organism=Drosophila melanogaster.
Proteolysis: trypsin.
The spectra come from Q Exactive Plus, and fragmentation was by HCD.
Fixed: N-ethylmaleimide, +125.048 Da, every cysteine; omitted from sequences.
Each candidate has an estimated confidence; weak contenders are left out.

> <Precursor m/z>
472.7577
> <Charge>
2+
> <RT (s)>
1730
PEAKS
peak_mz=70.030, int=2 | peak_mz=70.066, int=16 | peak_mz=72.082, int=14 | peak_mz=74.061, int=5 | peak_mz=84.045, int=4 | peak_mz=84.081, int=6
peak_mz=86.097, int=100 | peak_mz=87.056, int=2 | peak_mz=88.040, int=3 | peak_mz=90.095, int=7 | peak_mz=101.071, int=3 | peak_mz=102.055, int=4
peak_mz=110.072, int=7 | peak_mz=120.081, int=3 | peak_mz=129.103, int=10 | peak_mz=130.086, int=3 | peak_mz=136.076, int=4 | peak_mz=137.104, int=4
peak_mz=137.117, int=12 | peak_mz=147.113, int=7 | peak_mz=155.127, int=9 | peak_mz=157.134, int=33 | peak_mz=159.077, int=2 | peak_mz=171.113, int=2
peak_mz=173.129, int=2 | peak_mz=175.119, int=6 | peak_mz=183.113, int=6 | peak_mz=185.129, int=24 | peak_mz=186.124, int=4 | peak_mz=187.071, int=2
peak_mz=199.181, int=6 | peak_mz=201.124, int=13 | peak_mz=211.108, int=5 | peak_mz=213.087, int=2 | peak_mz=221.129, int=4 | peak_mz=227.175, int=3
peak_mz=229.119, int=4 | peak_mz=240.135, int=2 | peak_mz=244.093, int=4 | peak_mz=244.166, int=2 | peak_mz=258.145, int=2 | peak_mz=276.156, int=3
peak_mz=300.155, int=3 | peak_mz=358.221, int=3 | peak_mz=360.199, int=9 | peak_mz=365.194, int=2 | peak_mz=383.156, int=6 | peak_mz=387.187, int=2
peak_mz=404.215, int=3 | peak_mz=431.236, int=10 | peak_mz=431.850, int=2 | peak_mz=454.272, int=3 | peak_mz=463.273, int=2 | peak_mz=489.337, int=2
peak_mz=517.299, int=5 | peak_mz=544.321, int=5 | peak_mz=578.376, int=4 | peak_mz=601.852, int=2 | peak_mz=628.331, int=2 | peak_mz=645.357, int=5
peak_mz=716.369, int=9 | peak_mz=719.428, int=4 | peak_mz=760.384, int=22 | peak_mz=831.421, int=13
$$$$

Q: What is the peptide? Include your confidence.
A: LADQLQEK
Posterior probability: 0.99

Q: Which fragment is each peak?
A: 147.113 y1, 276.156 y2, 404.215 y3, 517.299 y4, 645.357 y5, 760.384 y6, 831.421 y7, 185.129 b2, 300.155 b3, 129.103 y1-H2O, 130.086 y1-NH3, 258.145 y2-H2O, 387.187 y3-NH3, 628.331 y5-NH3, 157.134 a2, 159.077 internal-AD-CO, 187.071 internal-AD, 244.093 internal-DQ, 84.045 imm. E-H2O, 84.081 imm. K-NH3, 86.097 imm. L/I, 88.040 imm. D, 101.071 imm. Q, 102.055 imm. E

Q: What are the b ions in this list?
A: b2 and b3.

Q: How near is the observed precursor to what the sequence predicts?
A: Computed m/z 472.7560, giving +3.6 ppm error.

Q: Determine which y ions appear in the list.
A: y1, y2, y3, y4, y5, y6 and y7.

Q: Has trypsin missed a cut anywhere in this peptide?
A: The peptide contains none.